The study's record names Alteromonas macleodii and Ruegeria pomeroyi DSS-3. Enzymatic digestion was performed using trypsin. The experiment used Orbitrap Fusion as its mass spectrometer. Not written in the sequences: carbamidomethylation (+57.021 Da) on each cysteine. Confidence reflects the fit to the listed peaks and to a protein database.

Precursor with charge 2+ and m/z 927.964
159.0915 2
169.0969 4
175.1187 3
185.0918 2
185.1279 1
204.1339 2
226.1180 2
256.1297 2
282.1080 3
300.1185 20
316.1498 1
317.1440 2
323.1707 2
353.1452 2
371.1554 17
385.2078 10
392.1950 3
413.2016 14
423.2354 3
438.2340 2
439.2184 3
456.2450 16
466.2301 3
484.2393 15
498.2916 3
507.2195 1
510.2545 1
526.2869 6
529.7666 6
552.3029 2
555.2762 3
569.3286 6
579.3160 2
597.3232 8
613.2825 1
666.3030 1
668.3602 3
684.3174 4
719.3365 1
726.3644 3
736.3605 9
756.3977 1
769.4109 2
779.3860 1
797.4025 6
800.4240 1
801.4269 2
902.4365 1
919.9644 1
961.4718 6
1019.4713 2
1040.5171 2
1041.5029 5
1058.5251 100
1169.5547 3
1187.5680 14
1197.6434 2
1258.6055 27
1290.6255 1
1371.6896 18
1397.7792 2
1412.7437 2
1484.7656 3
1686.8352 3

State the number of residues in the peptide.
Residues: 17.

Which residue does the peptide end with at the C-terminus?
R, that is, arginine.

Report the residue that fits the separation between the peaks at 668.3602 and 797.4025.
A difference of 129.0423 is observed; it matches glutamate (E), residue mass 129.0426.

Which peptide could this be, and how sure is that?
APSDIIAEPPQPSETFR
Confidence in the match: almost certain

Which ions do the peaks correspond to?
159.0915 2 n/a
169.0969 4 b2
175.1187 3 y1
185.0918 2 internal PS
185.1279 1 internal IA
204.1339 2 n/a
226.1180 2 internal PQ
256.1297 2 b3
282.1080 3 internal PSD-H2O
300.1185 20 internal PSD
316.1498 1 internal SDI
317.1440 2 n/a
323.1707 2 internal PPQ
353.1452 2 b4-H2O
371.1554 17 b4
385.2078 10 n/a
392.1950 3 n/a
413.2016 14 internal PSDI
423.2354 3 y3
438.2340 2 n/a
439.2184 3 n/a
456.2450 16 a5
466.2301 3 b5-H2O
484.2393 15 b5
498.2916 3 n/a
507.2195 1 n/a
510.2545 1 n/a
526.2869 6 internal PSDII
529.7666 6 y9++
552.3029 2 n/a
555.2762 3 n/a
569.3286 6 a6
579.3160 2 b6-H2O
597.3232 8 b6
613.2825 1 n/a
666.3030 1 n/a
668.3602 3 b7
684.3174 4 n/a
719.3365 1 y6-NH3
726.3644 3 n/a
736.3605 9 y6
756.3977 1 n/a
769.4109 2 a8
779.3860 1 b8-H2O
797.4025 6 b8
800.4240 1 n/a
801.4269 2 n/a
902.4365 1 n/a
919.9644 1 n/a
961.4718 6 y8
1019.4713 2 n/a
1040.5171 2 y9-H2O
1041.5029 5 y9-NH3
1058.5251 100 y9
1169.5547 3 y10-H2O
1187.5680 14 y10
1197.6434 2 n/a
1258.6055 27 y11
1290.6255 1 n/a
1371.6896 18 y12
1397.7792 2 n/a
1412.7437 2 n/a
1484.7656 3 y13
1686.8352 3 y15

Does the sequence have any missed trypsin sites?
The peptide contains none.